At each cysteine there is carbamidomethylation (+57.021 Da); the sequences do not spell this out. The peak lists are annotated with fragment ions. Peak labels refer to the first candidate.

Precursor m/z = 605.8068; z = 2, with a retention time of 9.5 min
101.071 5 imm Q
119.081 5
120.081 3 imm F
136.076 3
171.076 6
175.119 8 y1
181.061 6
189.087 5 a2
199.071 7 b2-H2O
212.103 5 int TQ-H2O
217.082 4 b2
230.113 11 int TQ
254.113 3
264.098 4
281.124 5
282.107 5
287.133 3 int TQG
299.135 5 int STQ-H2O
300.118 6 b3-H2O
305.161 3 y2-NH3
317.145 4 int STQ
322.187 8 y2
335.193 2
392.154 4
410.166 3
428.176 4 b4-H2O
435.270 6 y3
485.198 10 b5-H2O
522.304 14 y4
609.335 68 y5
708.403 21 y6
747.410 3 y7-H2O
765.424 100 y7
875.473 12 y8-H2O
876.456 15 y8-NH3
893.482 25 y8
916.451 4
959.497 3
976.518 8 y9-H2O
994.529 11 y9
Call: ESTQGVSSLFR - 0.99
Modified residues: none
Calculated mass: 1209.5990 Da
Precursor error: +0.1 ppm
Explained intensity: 88%
Cleavages seen: 9 of 10
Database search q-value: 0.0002
Observed mass: 1209.599 Da

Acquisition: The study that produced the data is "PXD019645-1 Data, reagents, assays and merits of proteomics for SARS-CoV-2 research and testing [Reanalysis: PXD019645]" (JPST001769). Digestion protease: trypsin. The data come from Orbitrap Fusion Lumos.